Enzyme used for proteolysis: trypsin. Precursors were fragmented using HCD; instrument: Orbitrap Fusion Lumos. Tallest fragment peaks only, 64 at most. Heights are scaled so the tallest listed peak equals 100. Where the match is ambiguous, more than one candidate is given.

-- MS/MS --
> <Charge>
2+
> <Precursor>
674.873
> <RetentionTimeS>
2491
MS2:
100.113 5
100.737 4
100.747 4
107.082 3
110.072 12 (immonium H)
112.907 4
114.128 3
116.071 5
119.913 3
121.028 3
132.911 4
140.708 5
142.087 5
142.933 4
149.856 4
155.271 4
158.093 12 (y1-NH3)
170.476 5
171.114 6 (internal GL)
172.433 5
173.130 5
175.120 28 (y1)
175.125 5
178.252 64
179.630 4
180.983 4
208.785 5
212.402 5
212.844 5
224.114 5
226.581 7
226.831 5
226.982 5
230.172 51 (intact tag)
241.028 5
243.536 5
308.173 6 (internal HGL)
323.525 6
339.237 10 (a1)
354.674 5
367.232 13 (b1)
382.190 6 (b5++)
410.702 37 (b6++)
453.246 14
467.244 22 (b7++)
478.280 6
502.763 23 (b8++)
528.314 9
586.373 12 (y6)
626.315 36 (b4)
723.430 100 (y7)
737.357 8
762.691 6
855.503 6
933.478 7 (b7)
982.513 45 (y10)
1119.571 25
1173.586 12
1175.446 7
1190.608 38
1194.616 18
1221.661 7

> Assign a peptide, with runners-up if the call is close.
[TMT6plex]-HGSDHGLAVAR
How sure: near certain

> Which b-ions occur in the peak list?
b1, b4, b5, b6, b7 and b8.